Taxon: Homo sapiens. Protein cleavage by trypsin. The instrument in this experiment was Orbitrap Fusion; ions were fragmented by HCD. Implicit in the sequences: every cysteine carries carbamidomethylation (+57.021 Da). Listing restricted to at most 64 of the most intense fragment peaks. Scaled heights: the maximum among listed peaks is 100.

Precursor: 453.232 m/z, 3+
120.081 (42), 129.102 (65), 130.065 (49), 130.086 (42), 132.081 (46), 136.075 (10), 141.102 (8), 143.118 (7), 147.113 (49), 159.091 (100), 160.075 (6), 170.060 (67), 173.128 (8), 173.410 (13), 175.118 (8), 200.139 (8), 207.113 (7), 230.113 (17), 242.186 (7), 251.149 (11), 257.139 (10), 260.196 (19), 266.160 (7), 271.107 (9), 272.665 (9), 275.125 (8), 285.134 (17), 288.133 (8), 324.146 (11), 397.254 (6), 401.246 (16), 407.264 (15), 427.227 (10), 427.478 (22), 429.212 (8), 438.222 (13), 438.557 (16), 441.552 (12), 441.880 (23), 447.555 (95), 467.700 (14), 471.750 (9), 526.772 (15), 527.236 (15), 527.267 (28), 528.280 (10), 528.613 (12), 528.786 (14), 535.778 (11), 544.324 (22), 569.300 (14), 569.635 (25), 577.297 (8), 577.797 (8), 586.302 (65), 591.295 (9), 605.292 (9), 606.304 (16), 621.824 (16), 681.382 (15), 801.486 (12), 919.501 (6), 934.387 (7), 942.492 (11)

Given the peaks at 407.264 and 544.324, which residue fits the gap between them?
Observed 137.060, residue mass 137.059, matched to histidine (H).

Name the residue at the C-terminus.
Lysine (K)

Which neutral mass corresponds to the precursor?
Mass (neutral) 1356.674 Da, computed as (m/z − 1.00728) × 3.

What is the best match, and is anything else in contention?
WTQNFHHFLK (99%)

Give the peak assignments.
159.091: imm(W)
447.555: parent-17(3+)
586.302: y9(2+)
129.102: y1-18
147.113: y1
130.086: y1-17
120.081: imm(F)
527.267: y8-17(2+)
544.324: y4
260.196: y2
285.134: internal-FH
230.113: internal-TQ
527.236: internal-QNFH
681.382: y5
407.264: y3
467.700: b7-17(2+)
535.778: y8(2+)
942.492: y7
257.139: internal-FH-28
272.665: y4(2+)
471.750: y7(2+)
275.125: internal-HH
288.133: b2
577.797: y9-18(2+) isotope
577.297: y9-18(2+)
242.186: y2-18
934.387: b7-17

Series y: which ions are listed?
y1, y2, y3, y4, y5, y7, y8 and y9.

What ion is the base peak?
The peak at m/z 159.091 is the ion imm(W), which here means the immonium ion of tryptophan.

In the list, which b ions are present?
b2.

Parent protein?
Mitogen-activated protein kinase kinase kinase kinase 2 (MAP4K2, Q12851), residues 242 to 251.